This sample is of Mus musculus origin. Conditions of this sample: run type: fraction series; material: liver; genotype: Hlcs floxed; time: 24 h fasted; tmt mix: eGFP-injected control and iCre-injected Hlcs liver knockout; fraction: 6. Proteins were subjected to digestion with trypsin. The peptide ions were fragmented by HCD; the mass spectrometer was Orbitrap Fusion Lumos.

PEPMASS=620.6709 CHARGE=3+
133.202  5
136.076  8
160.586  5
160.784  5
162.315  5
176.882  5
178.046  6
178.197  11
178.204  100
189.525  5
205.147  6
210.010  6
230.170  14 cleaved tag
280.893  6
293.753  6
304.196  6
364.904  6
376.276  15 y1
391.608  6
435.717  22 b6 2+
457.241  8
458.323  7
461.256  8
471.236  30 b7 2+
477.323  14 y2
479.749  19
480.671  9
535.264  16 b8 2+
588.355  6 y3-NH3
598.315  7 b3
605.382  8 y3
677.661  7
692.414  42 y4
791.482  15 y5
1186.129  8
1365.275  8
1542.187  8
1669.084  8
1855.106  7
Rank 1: [+229.1629]-SQH[+15.9949]TGNAQVSQTK[+229.1629], 35%
Observed mass: 1858.991 Da